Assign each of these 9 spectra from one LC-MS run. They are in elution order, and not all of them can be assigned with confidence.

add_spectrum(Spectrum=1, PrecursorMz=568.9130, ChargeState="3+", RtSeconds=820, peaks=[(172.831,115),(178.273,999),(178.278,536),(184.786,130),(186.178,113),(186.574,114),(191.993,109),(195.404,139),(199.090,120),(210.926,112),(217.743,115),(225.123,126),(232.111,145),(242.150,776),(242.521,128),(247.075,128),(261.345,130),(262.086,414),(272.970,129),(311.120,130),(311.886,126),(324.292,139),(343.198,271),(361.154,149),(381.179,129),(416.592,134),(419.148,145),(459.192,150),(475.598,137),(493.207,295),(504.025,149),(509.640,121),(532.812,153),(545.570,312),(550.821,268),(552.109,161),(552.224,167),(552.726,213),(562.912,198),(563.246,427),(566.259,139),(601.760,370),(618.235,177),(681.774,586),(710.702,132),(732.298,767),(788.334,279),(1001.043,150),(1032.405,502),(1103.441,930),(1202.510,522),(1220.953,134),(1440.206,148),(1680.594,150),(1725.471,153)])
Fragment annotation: b2-NH3 at 225.123, b2 at 242.150, internal TC[Carbamidomethyl] at 262.086, b3 at 343.198, internal TC[Carbamidomethyl]V at 361.154, y8++ at 459.192, y4 at 493.207, y10++ at 552.224, y10++ 13C at 552.726, parent-H2O+++ at 562.912, y11++ at 601.760, y12++ at 681.774, y13++ at 732.298, y7 at 788.334, y9 at 1032.405, y10 at 1103.441, y11 at 1202.510
What it could be: {"AK[Acetyl]TC[Carbamidomethyl]VADESHAGC[Carbamidomethyl]EK": "near certain, 99%"}
Modified residues: acetylation on K2, carbamidomethylation on C4 and carbamidomethylation on C13
Molecular formula: C67H109N21O27S2
Mass error: -4.2 ppm
Share of listed intensity explained: 49%
Peptide ends: one end was not made by the enzyme
Stretches of unproven order: A1-K2, S9-A11, G12-K15

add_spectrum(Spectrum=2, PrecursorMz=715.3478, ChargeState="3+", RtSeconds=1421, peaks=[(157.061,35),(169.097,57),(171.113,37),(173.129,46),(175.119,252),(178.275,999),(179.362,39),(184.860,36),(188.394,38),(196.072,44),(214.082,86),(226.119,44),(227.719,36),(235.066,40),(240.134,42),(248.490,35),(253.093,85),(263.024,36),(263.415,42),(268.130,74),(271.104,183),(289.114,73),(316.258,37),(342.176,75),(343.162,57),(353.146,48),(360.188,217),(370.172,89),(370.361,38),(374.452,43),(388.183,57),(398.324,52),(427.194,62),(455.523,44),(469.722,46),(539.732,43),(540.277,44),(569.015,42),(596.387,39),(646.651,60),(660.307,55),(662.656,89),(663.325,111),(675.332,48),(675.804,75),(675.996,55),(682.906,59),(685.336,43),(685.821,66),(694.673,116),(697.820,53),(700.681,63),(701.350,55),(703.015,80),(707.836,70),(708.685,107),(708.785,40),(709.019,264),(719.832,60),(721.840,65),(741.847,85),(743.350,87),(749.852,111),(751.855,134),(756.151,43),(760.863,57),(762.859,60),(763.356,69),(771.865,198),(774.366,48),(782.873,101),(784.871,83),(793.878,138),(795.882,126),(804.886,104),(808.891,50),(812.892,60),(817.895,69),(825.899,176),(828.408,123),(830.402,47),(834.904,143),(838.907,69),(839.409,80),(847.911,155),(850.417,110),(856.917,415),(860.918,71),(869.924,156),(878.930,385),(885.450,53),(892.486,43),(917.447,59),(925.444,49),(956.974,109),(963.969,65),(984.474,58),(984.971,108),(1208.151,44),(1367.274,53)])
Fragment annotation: y1 at 175.119, b3-H2O at 214.082, b4-H2O at 271.104, b4 at 289.114, a5 at 360.188, b5-H2O at 370.172, b5 at 388.183, b6-H2O at 427.194, b7-H2O at 540.277, y12++ at 707.836, y13++ at 743.350, y14-H2O++ at 784.871, y14++ at 793.878, y15++ at 850.417, y16-H2O++ at 869.924, y16++ at 878.930, y18++ at 956.974
What it could be: {"GSSGVGLTAAVTTDRETGERR plus an aluminium ion in place of three protons (+23.958 Da), site not determined": "toss-up, 40%"}

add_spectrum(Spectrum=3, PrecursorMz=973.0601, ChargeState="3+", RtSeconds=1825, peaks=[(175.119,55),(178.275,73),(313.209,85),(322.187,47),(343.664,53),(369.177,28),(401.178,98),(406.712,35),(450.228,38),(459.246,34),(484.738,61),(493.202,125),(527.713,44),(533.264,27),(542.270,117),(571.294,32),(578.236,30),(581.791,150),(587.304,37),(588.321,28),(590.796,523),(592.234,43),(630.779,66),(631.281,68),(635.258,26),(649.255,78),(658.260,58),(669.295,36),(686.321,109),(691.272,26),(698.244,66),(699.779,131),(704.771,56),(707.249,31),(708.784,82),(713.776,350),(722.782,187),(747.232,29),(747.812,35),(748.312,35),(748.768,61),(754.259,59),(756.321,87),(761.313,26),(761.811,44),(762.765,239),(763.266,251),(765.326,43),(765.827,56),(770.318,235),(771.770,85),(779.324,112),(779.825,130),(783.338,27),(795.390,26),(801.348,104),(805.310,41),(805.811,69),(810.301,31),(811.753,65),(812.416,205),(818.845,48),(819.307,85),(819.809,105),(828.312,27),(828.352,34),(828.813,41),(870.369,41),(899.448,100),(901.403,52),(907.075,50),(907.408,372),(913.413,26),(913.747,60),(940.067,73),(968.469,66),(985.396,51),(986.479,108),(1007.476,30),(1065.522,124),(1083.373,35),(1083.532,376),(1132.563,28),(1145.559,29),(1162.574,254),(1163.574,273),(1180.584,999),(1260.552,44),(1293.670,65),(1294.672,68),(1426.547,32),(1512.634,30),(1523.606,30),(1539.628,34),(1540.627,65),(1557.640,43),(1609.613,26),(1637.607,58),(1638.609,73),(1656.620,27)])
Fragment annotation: y1 at 175.119, b2 at 313.209, y2 at 322.187, b5++ at 343.664, b6++ at 401.178, y6++ at 406.712, y7++ at 450.228, y3 at 459.246, y8-H3PO4++ at 484.738, b8-H3PO4++ at 493.202, y9-H3PO4++ at 533.264, b4 at 571.294, y10-H3PO4++ at 581.791, y4 at 587.304, y10++ at 630.779, y10++ 13C at 631.281, b11-H3PO4++ at 658.260, b5-NH3 at 669.295, b5 at 686.321, b11-H2O++ at 698.244, b11++ at 707.249, b12-H3PO4++ at 722.782, b12-H2O++ at 762.765, b12-H2O++ 13C at 763.266, b12++ at 771.770, b13-H3PO4++ at 779.324, b13-H3PO4++ 13C at 779.825, b6-H2O at 783.338, y6-NH3 at 795.390, b6 at 801.348, y6 at 812.416, b13-H2O++ at 819.307, b13-H2O++ 13C at 819.809, b13++ at 828.312, b13++ 13C at 828.813, b7-H3PO4 at 870.369, y7 at 899.448, y8-H3PO4 at 968.469, b8-H3PO4 at 985.396, y9-H3PO4 at 1065.522, b8 at 1083.373, y10-H3PO4 at 1162.574, y10-H3PO4 13C at 1163.574, y10 at 1260.552, b13-H3PO4 at 1557.640, b13-H2O at 1637.607, b13-H2O 13C at 1638.609
What it could be: {"RREEDDS[Phospho]DSENELPPS[Phospho]SPQQHFR picked at isotope +2": "likely, 70%", "RREEDDS[Phospho]DS[Phospho]ENELPPSSPQQHFR picked at isotope +2": "long shot, 25%"}
The site of the modification is ambiguous.

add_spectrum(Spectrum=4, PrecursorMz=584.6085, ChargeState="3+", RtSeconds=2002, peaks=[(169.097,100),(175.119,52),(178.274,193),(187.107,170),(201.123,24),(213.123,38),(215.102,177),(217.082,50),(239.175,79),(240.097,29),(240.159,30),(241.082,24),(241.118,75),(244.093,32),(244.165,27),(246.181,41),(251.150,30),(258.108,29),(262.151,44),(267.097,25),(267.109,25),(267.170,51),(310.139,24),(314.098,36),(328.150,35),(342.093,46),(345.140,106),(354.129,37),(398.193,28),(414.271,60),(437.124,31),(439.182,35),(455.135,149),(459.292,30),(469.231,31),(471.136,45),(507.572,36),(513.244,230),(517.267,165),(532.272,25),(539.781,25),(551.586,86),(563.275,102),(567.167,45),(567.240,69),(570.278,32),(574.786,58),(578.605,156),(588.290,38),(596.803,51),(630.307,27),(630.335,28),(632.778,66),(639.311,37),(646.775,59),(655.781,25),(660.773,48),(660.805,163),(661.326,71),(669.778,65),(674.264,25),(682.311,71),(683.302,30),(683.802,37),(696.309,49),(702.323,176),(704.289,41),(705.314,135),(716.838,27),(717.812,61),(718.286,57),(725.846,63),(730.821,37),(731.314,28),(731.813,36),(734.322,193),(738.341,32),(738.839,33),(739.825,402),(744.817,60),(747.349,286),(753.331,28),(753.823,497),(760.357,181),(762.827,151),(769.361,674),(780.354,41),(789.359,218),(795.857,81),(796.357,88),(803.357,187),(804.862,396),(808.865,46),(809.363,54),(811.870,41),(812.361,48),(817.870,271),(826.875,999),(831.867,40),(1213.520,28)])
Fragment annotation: no assignments
What it could be: no reliable match

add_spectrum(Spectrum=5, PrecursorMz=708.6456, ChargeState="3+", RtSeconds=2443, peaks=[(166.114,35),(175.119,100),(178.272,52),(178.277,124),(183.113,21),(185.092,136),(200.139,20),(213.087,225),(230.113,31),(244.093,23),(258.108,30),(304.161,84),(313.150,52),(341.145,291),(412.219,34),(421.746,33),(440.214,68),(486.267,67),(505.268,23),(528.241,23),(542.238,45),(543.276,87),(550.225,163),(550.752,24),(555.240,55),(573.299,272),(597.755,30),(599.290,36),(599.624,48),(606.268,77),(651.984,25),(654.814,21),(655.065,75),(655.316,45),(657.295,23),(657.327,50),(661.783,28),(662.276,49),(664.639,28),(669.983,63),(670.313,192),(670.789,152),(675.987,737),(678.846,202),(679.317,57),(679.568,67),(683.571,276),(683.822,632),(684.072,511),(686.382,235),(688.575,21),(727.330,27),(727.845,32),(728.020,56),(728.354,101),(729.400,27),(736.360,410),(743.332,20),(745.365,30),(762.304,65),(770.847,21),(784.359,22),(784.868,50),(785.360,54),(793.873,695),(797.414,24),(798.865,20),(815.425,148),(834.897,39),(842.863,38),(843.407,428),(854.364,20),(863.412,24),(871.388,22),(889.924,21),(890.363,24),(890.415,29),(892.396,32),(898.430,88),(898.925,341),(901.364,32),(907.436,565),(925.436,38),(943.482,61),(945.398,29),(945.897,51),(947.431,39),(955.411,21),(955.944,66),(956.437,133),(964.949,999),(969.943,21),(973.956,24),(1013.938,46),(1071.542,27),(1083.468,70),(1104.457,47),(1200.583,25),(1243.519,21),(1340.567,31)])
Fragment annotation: y1 at 175.119, a2 at 185.092, b2 at 213.087, internal EQ-CO at 230.113, internal DQ at 244.093, internal EQ at 258.108, y2 at 304.161, a3 at 313.150, b3 at 341.145, a4 at 412.219, b4 at 440.214, y4-H3PO4 at 486.267, b9++ at 542.238, b5 at 555.240, y5-H3PO4 at 573.299, b10-NH3++ at 597.755, b10++ at 606.268, b11-H2O++ at 661.783, b11-NH3++ at 662.276, b11++ at 670.789, parent-H3PO4+++ at 675.987, y11-H3PO4++ at 678.846, y6-H3PO4 at 686.382, b12++ at 727.330, y12-H3PO4++ at 736.360, b13++ at 770.847, y6 at 784.359, y13-H3PO4++ at 793.873, y7-H3PO4 at 815.425, y13++ at 842.863, y14-H3PO4++ at 843.407, y14++ at 892.396, y15-H3PO4++ at 907.436, y8-H3PO4 at 943.482, b8 at 955.411, y16-H3PO4++ at 964.949, y16++ at 1013.938, y9-H3PO4 at 1071.542, b9 at 1083.468, y10-H3PO4 at 1200.583, b11 at 1340.567
What it could be: {"PDQVDDREQQELSLS[Phospho]ER": "very likely, 95%"}
Modified residues: phosphorylation on S15
Molecular formula: C82H135N26O38P
Mass error: -0.9 ppm
Share of listed intensity explained: 61%
Peptide ends: one end was not made by the enzyme
Stretches of unproven order: D6-E8, L14-S15

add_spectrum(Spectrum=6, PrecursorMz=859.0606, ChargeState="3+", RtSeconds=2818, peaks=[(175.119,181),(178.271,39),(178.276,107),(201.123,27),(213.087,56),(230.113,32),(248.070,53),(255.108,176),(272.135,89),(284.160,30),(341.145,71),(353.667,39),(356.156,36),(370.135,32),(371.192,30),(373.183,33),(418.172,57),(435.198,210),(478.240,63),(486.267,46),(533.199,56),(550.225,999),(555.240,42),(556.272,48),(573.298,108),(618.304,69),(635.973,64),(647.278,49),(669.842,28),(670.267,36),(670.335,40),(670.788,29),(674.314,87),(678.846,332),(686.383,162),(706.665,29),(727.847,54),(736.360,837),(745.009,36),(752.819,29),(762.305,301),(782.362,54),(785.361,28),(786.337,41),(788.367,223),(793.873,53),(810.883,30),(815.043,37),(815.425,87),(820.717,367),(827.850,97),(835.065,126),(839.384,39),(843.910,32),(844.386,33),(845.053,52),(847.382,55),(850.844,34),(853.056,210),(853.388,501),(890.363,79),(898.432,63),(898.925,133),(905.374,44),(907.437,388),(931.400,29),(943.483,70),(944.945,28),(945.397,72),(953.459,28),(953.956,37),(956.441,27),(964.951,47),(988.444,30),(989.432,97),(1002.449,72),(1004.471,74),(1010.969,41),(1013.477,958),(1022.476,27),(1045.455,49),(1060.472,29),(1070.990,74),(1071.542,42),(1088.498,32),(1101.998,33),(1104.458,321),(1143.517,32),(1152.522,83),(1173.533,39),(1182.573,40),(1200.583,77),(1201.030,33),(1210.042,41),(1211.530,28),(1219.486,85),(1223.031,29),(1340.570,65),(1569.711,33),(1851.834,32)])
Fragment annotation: y1 at 175.119, internal LS at 201.123, internal DP at 213.087, b2-NH3 at 255.108, b2 at 272.135, internal PDQ at 341.145, y3-NH3 at 356.156, internal QEL at 371.192, y3 at 373.183, b3-NH3 at 418.172, b3 at 435.198, y4 at 486.267, b4-NH3 at 533.199, b4 at 550.225, internal PDQVD at 555.240, y5-NH3 at 556.272, y5 at 573.298, b5 at 647.278, y11-H2O++ at 669.842, internal PDQVDD at 670.267, y11-NH3++ at 670.335, y11++ at 678.846, y6 at 686.383, y12-NH3++ at 727.847, y12++ at 736.360, b12++ at 752.819, b6 at 762.305, y13-NH3++ at 785.361, y13++ at 793.873, y7 at 815.425, y20+++ at 820.717, parent-H2O+++ at 853.056, parent-NH3+++ at 853.388, b7 at 890.363, y15-H2O++ at 898.432, y15-NH3++ at 898.925, y15++ at 907.437, y8 at 943.483, b15++ at 945.397, y16-NH3++ at 956.441, y16++ at 964.951, b8 at 989.432, y17-H2O++ at 1004.471, y17++ at 1013.477, b17++ at 1045.455, y18++ at 1070.990, y9 at 1071.542, b18++ at 1101.998, b9 at 1104.458, y19-H2O++ at 1143.517, y19++ at 1152.522, y10-H2O at 1182.573, y10 at 1200.583, b20++ at 1201.030, b10 at 1219.486, y13-NH3 at 1569.711
What it could be: {"DRYDPDQVDDREQQELSLS[Dehydrated]ER": "toss-up, 45%", "DRYDPDQVDDREQQELSLSE[Dehydrated]R": "toss-up, 45%"}
The site of the modification is ambiguous.

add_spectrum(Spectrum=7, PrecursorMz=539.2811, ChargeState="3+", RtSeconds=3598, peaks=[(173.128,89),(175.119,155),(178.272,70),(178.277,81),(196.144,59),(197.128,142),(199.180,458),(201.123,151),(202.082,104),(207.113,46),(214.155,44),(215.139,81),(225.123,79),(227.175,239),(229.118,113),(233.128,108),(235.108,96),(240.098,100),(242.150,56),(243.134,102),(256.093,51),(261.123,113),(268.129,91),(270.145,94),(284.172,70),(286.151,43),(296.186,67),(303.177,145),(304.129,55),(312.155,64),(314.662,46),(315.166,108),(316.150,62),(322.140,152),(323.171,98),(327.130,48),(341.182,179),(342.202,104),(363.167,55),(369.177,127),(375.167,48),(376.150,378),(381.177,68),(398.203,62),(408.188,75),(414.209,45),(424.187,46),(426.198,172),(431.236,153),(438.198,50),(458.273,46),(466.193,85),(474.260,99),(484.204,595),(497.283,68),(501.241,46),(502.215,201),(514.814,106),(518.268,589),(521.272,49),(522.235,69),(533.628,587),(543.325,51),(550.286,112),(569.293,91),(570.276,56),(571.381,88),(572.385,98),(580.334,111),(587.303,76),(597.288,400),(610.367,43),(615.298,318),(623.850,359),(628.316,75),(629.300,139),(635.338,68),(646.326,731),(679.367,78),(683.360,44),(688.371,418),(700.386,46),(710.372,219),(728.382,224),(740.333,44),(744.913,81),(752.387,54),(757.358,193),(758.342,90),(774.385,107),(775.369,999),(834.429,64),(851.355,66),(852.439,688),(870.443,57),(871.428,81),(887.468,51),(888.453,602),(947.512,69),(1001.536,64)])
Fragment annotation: internal SI-CO at 173.128, y1 at 175.119, internal II-CO at 199.180, internal SI at 201.123, internal IQ[Deamidated]-CO at 215.139, internal II at 227.175, internal ID at 229.118, internal IQ[Deamidated] at 243.134, b3-H2O at 256.093, y2-NH3 at 286.151, y2 at 303.177, y5-H2O++ at 314.662, internal SID at 316.150, internal IDI at 342.202, b4-H2O at 369.177, y3-NH3 at 414.209, y3 at 431.236, b5-H2O at 484.204, y4-NH3 at 501.241, b5 at 502.215, y4 at 518.268, a6 at 587.303, b6-H2O at 597.288, b6 at 615.298, y5-H2O at 628.316, y5-NH3 at 629.300, y5 at 646.326, a7 at 700.386, b7-H2O at 710.372, b7 at 728.382, y6-H2O at 757.358, y6-NH3 at 758.342, y6 at 775.369, y7-H2O at 870.443, y7-NH3 at 871.428, y7 at 888.453, y8 at 1001.536
What it could be: {"EGSIDIIIQ[Deamidated]QSQQR": "near certain, 99%"}
Modified residues: deamidation on Q9
Molecular formula: C67H114N20O26
Mass error: +0.1 ppm
Share of listed intensity explained: 53%
Stretches of unproven order: E1-D5

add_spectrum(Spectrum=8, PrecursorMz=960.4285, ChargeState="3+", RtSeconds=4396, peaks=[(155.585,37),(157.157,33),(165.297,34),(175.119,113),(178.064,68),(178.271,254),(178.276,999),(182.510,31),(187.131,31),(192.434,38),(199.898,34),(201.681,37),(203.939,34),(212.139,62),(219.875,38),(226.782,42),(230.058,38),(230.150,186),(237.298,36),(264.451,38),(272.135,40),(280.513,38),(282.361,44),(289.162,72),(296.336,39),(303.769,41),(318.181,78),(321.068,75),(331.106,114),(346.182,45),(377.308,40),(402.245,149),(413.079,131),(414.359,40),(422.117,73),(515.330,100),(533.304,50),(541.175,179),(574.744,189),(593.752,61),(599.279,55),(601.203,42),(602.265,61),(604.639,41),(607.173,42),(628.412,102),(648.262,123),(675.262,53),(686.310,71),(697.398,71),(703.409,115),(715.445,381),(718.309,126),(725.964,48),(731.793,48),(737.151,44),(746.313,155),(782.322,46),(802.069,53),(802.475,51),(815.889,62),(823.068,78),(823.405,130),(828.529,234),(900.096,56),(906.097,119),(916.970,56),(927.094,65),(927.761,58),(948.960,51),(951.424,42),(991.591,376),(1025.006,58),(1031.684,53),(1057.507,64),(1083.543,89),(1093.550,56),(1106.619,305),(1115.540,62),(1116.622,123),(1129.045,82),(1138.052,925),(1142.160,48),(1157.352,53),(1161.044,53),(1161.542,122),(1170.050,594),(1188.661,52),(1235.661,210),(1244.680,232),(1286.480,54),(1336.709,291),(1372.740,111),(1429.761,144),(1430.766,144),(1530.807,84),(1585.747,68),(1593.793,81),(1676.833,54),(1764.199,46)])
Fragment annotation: y1 at 175.119, y2-NH3 at 272.135, y2 at 289.162, y3 at 402.245, b3 at 413.079, y4 at 515.330, b4 at 541.175, internal PESER at 599.279, y5 at 628.412, y6 at 715.445, internal PESERM[Oxidation] at 746.313, y20+++ at 823.068, y20+++ 13C at 823.405, y7 at 828.529, y15-CH4SO++ at 916.970, y15++ at 948.960, y8 at 991.591, y9 at 1106.619, y19-CH4SO++ at 1138.052, y19-H2O++ at 1161.044, y19-NH3++ at 1161.542, y19++ at 1170.050, y10 at 1235.661, b10 at 1286.480, y11 at 1336.709, y13 at 1593.793, y14-CH4SO at 1676.833
What it could be: {"C[Trioxidation]C[Carbamidomethyl]TKPESERM[Oxidation]PC[Carbamidomethyl]TEDYLSLILNR": "very likely, 85%"}
Modified residues: trioxidation on C1, carbamidomethylation on C2, oxidation on M10 and carbamidomethylation on C12
Molecular formula: C116H191N33O44S4
Mass error: +1.1 ppm
Share of listed intensity explained: 46%
Stretches of unproven order: C1-T3, P5-E8, R9-M10, P11-C12

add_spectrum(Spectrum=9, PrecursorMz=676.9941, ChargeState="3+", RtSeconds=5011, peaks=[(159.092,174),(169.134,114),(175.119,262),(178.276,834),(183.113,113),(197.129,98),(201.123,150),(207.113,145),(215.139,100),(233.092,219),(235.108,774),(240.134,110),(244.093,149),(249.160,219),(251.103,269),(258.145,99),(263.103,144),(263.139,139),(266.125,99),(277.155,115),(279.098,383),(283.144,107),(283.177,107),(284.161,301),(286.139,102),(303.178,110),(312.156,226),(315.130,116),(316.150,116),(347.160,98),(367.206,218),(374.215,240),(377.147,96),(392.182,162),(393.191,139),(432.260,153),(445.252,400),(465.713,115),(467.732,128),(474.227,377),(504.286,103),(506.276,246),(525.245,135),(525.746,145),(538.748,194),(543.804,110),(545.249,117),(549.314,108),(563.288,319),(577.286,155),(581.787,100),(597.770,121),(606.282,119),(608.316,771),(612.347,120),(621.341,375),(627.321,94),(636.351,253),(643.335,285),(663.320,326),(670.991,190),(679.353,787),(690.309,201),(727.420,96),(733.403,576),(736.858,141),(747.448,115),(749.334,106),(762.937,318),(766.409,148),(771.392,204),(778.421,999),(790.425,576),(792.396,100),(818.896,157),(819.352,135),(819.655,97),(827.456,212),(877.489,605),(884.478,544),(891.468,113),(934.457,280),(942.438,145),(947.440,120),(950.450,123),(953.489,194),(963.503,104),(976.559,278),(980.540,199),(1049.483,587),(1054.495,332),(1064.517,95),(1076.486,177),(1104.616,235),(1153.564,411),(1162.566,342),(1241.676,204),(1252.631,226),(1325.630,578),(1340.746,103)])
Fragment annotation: imm(W) at 159.092, y6++ at 367.206, y3 at 432.260, b7-NH3++ at 465.713, b7++ at 474.227, b8++ at 538.748, y5 at 636.351, parent-H2O+++ at 670.991, y6 at 733.403, y7 at 790.425, b7 at 947.440, y8 at 953.489, y9-H2O at 1064.517, b8 at 1076.486
What it could be: {"KEYFLLEEYGPGFWVK plus an aluminium ion in place of three protons (+23.958 Da), site not determined": "toss-up, 40%"}

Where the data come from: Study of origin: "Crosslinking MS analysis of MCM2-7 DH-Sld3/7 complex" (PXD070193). The sample material stems from Saccharomyces cerevisiae. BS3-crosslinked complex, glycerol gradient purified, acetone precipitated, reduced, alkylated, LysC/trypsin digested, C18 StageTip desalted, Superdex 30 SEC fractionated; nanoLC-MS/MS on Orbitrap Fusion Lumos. Sample details: run type: fraction series; material: purified MCM2-7 double hexamer-Sld3/Sld7 protein complex; treatment: BS3 crosslinking; dose: 5 mM BS3; extract: tryptic peptides, size exclusion enriched crosslinked peptides; fraction: SEC fraction 10. Proteins were digested with trypsin. The data come from Orbitrap Fusion Lumos.